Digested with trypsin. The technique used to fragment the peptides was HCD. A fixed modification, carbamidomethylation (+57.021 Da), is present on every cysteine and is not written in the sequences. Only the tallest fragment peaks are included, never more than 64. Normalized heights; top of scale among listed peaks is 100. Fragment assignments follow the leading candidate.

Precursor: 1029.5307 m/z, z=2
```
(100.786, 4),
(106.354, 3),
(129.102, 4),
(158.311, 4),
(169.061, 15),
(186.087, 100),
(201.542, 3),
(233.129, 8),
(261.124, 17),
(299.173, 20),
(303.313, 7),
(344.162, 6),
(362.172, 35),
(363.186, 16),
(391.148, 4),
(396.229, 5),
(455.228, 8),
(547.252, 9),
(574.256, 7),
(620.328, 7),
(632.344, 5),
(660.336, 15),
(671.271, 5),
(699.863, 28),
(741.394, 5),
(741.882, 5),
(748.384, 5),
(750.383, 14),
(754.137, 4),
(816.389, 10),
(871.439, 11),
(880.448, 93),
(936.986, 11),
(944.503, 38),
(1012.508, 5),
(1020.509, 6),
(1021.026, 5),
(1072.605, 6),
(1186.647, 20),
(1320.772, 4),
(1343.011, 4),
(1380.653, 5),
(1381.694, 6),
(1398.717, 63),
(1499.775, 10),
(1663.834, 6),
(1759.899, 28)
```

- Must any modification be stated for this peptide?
  None to report.

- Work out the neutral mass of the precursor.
  2057.047 Da. Working: subtract the proton mass 1.00728 from the m/z, then multiply by 2.

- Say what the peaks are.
  129.102	y1-H2O
169.061	b2-NH3
186.087	b2
233.129	int(PY-CO)
261.124	int(PY)
299.173	b3
344.162	int(PYT-H2O)
362.172	int(PYT)
363.186	y3
396.229	b4
455.228	int(PDNK)
620.328	y6
632.344	a6
660.336	b6
699.863	y13^2
741.394	y14-H2O^2
741.882	y14-NH3^2
748.384	y7
750.383	y14^2
871.439	y16-H2O^2
880.448	y16^2
936.986	y17^2
944.503	y9
1020.509	precursor-H2O^2
1021.026	precursor-NH3^2
1072.605	y10
1186.647	y11
1381.694	y13-NH3
1398.717	y13
1499.775	y14
1759.899	y16

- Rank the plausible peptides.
  1. GQIPYTPDNKPVQGSISEK - 0.99

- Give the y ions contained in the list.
  y3, y6, y7, y9, y10, y11, y13, y14, y16 and y17.

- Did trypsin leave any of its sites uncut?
  It has none.